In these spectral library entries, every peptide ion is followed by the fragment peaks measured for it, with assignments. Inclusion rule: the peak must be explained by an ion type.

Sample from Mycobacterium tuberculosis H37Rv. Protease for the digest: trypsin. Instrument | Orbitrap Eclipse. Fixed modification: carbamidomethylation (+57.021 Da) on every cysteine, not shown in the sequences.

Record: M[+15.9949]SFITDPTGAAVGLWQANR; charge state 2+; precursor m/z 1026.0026
120.081 <130> <imm(F)>
171.076 <30> <b2-CH4SO>
175.118 <56> <y1>
197.129 <32> <internal IT-H2O>
215.139 <30> <internal IT>
235.075 <421> <b2>
289.161 <39> <y2>
299.174 <26> <internal GAAV>
318.145 <42> <b3-CH4SO>
327.169 <38> <internal PTGA>
354.147 <53> <a3>
360.200 <59> <y3>
364.133 <67> <b3-H2O>
382.144 <541> <b3>
467.235 <114> <a4>
477.234 <41> <internal FITD>
488.254 <60> <y4>
495.226 <76> <b4>
578.267 <45> <b5-H2O>
670.863 <43> <y13++>
674.340 <121> <y5>
693.291 <42> <b6-H2O>
711.307 <80> <b6>
787.435 <49> <y6>
844.446 <292> <y7>
943.511 <127> <y8>
1014.548 <149> <y9>
1142.609 <180> <y11>
1243.660 <82> <y12>
1322.700 <63> <y13-H2O>
1340.709 <999> <y13>
1455.736 <98> <y14>
1556.788 <117> <y15>
Est. probability: 99%

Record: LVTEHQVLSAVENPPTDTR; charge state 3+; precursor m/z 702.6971
175.119 <490> <y1>
276.168 <592> <y2>
343.676 <655> <y6++>
589.295 <541> <y5>
686.350 <998> <y6>
790.407 <237> <b7-NH3>
799.423 <999> <b15-NH3++>
800.393 <589> <y7>
807.434 <830> <b7>
832.419 <483> <y15++>
920.514 <490> <b8>
929.433 <278> <y8>
989.537 <298> <b9-H2O>
1007.532 <346> <b9>
1060.576 <281> <b10-H2O>
1078.606 <302> <b10>
1177.662 <293> <b11>
1306.698 <231> <b12>
Est. probability: 99%

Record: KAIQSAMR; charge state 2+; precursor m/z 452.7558
157.109 <46> <y1-H2O>
158.093 <64> <y1-NH3>
175.119 <261> <y1>
182.129 <76> <b2-H2O>
183.112 <78> <b2-NH3>
200.139 <94> <b2>
289.134 <83> <y2-NH3>
295.213 <59> <b3-H2O>
444.243 <139> <parent-NH3++>
464.230 <320> <y4>
574.278 <74> <y5-H2O>
575.262 <110> <y5-NH3>
592.289 <491> <y5>
705.373 <634> <y6>
776.411 <999> <y7>
Est. probability: 99%

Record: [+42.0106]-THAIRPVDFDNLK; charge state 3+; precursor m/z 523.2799
110.071 <999> <imm(H)>
120.080 <361> <imm(F)>
129.102 <397> <y1-H2O>
130.086 <300> <y1-NH3>
147.112 <357> <y1>
260.198 <133> <y2>
263.113 <275> <b2-H2O>
281.126 <262> <b2>
352.163 <187> <b3>
474.245 <273> <y8++>
475.593 <480> <y12+++>
597.798 <329> <b10++>
608.841 <174> <y10++>
644.356 <451> <y11++>
644.860 <502> <y11++ isotope>
654.826 <214> <b11++>
712.887 <128> <y12++>
914.478 <343> <b8-H2O>
947.470 <234> <y8>
1194.592 <148> <b10>
Est. probability: 99%